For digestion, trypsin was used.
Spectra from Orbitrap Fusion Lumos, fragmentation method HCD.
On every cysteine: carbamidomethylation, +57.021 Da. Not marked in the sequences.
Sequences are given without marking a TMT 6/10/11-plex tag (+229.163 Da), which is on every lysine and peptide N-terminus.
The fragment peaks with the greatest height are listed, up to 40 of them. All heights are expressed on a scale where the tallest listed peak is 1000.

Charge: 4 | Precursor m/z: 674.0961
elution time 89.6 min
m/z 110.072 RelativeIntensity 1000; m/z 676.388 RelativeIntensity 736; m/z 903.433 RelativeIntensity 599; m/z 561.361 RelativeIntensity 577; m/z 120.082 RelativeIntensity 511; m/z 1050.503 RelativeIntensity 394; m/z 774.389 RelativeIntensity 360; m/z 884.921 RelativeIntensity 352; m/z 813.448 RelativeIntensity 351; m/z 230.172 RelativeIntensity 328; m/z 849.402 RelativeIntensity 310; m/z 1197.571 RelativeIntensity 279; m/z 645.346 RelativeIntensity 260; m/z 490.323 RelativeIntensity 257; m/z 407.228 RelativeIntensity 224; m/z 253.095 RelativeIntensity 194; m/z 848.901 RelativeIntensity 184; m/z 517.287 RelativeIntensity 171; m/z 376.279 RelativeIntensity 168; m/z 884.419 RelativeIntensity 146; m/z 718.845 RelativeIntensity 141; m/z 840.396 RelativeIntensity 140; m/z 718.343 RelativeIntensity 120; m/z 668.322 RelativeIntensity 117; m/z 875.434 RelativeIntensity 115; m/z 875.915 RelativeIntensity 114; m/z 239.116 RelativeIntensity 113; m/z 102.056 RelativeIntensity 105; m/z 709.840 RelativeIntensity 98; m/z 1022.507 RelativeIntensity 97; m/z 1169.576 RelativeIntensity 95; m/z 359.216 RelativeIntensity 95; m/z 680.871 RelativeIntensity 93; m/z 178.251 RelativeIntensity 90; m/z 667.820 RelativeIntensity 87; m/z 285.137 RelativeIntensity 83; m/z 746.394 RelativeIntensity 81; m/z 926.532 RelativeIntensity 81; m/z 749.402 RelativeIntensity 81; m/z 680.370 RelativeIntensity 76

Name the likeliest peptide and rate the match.
EGTQEEFFHTFNALHDANK
P(correct): 0.99
Other contenders: none

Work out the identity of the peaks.
102.056 → immonium E
110.072 → immonium H
120.082 → immonium F
230.172 → tag ion
239.116 → HT internal
253.095 → HD internal
285.137 → FH internal
359.216 → b1
376.279 → y1
407.228 → y5 2+
490.323 → y2
517.287 → b3
561.361 → y3
645.346 → b4
667.820 → b9 2+
668.322 → b9 2+ M+1
676.388 → y4
680.370 → y10 2+
680.871 → y10 2+ M+1
718.343 → b10 2+
718.845 → b10 2+ M+1
746.394 → a5
774.389 → b5
813.448 → y5
848.901 → b12 2+
849.402 → b12 2+ M+1
875.434 → a6
884.419 → b13 2+
903.433 → b6
926.532 → y6
1022.507 → a7
1050.503 → b7
1169.576 → a8
1197.571 → b8

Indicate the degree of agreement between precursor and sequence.
The calculated value is m/z 674.0895, and the resulting error is +9.9 ppm.

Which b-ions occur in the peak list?
b1, b3, b4, b5, b6, b7, b8, b9, b10, b12 and b13.

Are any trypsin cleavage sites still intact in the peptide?
None present.

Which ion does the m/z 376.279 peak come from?
The peak at m/z 376.279 is assigned to y1, which represents the last residue (K), charge 1+.